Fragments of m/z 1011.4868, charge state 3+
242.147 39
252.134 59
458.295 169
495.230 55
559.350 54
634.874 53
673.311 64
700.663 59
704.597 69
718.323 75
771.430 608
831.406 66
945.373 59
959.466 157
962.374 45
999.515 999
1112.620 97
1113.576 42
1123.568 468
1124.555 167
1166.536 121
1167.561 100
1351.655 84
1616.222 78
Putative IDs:
1. GESGANDSMIPLMDNFLQIPMPDTPLTK (0.90)
Modified residues: none; Molecular formula: C131H210N32O44S3; Calculated mass: 3031.4341 Da; Precursor mass error: +1.5 ppm; Explained intensity: 59%; Bonds covered: 7 of 27; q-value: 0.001; From protein: Indoleamine 2,3-dioxygenase (SMACR_08377, A0A8S8ZL20); Location: 296-323; Protein's organism: Sordaria macrospora; Observed mass: 3031.439 Da
Peak assignments: [(242.15, "internal LQ"), (458.30, "y4"), (559.35, "y5"), (718.32, "internal PLMDNF"), (771.43, "y7"), (945.37, "b10-17"), (962.37, "b10"), (999.52, "y9"), (1112.62, "y10"), (1351.66, "y24(2+)")]

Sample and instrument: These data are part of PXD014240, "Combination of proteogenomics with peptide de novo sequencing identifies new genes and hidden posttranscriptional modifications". The biological source of the sample is Sordaria macrospora. Experimental condition: strain: R19027 (wild type); genotype: wild type; genome: PRJNA391581; material: mycelium; time: 7 days; medium: BMM liquid medium; method: trypsin digestion, pH 8. Digestion protease: trypsin.